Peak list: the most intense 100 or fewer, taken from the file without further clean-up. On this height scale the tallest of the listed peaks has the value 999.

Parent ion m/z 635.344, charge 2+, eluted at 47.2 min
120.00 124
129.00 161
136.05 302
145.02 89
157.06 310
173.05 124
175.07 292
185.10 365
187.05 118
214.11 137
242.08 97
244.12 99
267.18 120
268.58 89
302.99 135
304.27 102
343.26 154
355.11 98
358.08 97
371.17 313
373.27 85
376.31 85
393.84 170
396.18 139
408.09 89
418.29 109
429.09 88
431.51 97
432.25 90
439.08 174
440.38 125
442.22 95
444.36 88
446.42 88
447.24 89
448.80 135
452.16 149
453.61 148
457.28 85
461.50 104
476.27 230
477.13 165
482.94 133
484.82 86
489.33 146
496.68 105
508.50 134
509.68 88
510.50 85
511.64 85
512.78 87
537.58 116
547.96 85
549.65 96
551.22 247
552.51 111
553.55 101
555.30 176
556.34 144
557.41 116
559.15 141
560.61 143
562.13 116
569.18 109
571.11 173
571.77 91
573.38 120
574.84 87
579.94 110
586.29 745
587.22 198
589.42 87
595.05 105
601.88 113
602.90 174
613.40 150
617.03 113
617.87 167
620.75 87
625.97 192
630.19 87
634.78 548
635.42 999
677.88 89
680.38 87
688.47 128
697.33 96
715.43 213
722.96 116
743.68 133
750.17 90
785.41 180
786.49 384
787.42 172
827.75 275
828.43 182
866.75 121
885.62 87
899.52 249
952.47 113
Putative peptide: LAGEIAQ[+0.9840]PISNR
Conf.: about even, 45%
Other possibilities: LAGEIAQ[+0.9840]PLSNR, about even, 45%
The I/L forms fit the peaks equally well.
Neutral mass: 1268.673 Da
Peak identities (best match):
y1 +R: 175.07
y3 +SN: 376.31
y4 +I: 489.33
y5 +P: 586.29
y6 +Q[+0.9840]: 715.43
y7 +A: 786.49
y7++: 393.84
y8 +I: 899.52
b2 +LA: 185.10
b3 +G: 242.08
b4 +E: 371.17
b6 +IA: 555.30
y6-H2O: 697.33
a3: 214.11
a2 or y1-H2O: 157.06
y5 isotope: 587.22
y7 isotope: 787.42

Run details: Species listed for the study: Rhizobium sp. Leaf68 and Sphingomonas sp. Leaf257. Proteins were proteolysed with trypsin. Which instrument and fragmentation? Orbitrap Fusion and HCD. Low-resolution MS/MS; allow 0.5 m/z on fragment masses.